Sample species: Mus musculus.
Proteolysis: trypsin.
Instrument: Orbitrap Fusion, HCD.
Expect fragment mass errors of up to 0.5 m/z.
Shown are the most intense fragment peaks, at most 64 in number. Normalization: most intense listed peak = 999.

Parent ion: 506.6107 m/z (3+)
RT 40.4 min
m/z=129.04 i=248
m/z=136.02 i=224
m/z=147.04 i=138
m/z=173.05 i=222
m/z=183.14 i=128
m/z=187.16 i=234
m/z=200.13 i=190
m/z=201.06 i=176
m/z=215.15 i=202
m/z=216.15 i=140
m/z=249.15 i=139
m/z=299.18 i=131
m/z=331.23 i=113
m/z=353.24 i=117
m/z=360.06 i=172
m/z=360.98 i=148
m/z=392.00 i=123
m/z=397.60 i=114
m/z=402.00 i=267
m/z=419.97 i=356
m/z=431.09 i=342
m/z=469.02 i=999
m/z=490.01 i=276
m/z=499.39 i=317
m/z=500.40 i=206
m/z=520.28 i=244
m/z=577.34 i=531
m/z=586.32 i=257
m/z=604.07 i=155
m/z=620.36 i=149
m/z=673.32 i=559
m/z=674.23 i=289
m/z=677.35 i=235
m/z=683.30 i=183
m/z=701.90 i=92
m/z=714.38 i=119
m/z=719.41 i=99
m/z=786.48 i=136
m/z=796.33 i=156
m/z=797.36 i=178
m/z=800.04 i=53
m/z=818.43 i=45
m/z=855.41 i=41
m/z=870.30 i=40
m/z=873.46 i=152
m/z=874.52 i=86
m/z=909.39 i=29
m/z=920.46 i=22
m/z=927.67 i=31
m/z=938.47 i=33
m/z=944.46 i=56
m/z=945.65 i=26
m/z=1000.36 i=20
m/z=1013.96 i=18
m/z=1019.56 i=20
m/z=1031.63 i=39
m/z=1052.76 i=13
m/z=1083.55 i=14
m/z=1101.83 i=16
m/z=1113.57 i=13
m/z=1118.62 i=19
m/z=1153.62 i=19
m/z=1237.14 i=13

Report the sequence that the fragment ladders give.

The precursor has m/z 506.6107 and charge 3+, which gives a neutral mass of 1516.810 Da.

y ions read from the C-terminal end; the starting point is water plus a proton (19.018):
y1 147.04: +128.02 = K/Q
y3 331.23: +184.19 = a gap that fits A + L/I, or P + S (order open)
y4 402.00: +70.77 = A
y5 499.39: +97.39 = P
y6 586.32: +86.93 = S
y7 673.32: +87.00 = S
y8 786.48: +113.16 = L/I
y9 873.46: +86.98 = S
y10 944.46: +71.00 = A
y11 1031.63: +87.17 = S
y12 1118.62: +86.99 = S
MH+ - last y ion: 399.20 = a gap of unknown composition

b series, N-terminal residue first, counted from a proton (1.007):
b? 129.04: +128.03 = a gap that fits K/Q, or A + G (order open)
b? 299.18: +170.14 = a gap that fits A + V, or G + L/I (order open)
b? 1019.56: +720.38 = a gap of unknown composition

From b 299.18, y 1118.62 and the neutral mass: 101.02 = T

Reading, N- to C-terminus: <128.03><170.14>TSSASLSSPA<184.19>(K/Q) (unresolved stretches are given as masses). L stands for leucine or isoleucine, which have the same mass.

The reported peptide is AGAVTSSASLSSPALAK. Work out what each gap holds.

AG accounts for the 128.03 gap (calc. 128.059).
AV accounts for the 170.14 gap (calc. 170.106).
LA accounts for the 184.19 gap (calc. 184.121).
The peptide's calculated mass is 1516.810 Da.

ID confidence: near certain, 99%
Annotated peaks:
147.04,y1
331.23,y3
402.00,y4
499.39,y5
586.32,y6
673.32,y7
786.48,y8
873.46,y9
944.46,y10
1031.63,y11
1118.62,y12
129.04,b2
299.18,b4
1019.56,b12
855.41,y9-H2O
714.38,b9-H2O
677.35,b16-H2O++
200.13,b3 or y2-H2O
674.23,y7 M+1
874.52,y9 M+1
945.65,y10 M+1